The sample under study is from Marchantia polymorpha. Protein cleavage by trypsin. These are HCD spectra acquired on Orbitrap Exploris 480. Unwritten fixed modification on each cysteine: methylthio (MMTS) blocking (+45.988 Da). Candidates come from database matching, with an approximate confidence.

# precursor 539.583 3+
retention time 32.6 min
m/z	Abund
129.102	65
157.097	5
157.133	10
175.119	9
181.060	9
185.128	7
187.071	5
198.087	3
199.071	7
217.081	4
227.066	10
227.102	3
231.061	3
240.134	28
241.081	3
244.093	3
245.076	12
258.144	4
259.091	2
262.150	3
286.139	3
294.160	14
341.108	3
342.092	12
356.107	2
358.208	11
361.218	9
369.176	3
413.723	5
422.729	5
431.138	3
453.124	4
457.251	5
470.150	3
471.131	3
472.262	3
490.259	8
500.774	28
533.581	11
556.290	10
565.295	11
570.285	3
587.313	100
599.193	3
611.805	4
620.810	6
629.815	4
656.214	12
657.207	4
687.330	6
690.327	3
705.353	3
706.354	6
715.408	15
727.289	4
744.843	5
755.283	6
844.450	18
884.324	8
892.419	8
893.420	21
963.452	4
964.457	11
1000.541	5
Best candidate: QDDEEGVEKPEVSR, 0.99
Chemical formula: C65H105N19O29 | Monoisotopic mass: 1615.7326 Da | Share of listed intensity explained: 81% | Bonds covered: 13 of 13 | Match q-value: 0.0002 | Protein's organism: Marchantia polymorpha | Cleavage: one end was not made by the enzyme | Residues the ladder does not order: none
Fragment ions: internal-GV-CO 129.10 | internal-GV 157.10 | y1 175.12 | internal-EG 187.07 | internal-DE-CO 217.08 | b2-NH3 227.07 | internal-PE 227.10 | internal-DD 231.06 | internal-EK-H2O 240.13 | internal-EE-H2O 241.08 | b2 244.09 | internal-DE 245.08 | internal-EK 258.14 | internal-EE 259.09 | y2 262.15 | internal-EGV 286.14 | y5(2+) 294.16 | b3-H2O 341.11 | b3-NH3 342.09 | y6(2+) 358.21 | y3 361.22 | y7-H2O(2+) 413.72 | y7(2+) 422.73 | internal-DEEG 431.14 | b4-H2O 470.15 | b4-NH3 471.13 | y8(2+) 472.26 | y4 490.26 | y9(2+) 500.77 | parent-H2O(3+) 533.58 | y10-H2O(2+) 556.29 | y10(2+) 565.30 | y5-NH3 570.29 | y5 587.31 | b5-H2O 599.19 | y11-H2O(2+) 620.81 | y11(2+) 629.82 | b6-H2O 656.21 | y12(2+) 687.33 | y6 715.41 | y13(2+) 744.84 | b7-H2O 755.28 | y7 844.45 | b8-H2O 884.32 | y9 1000.54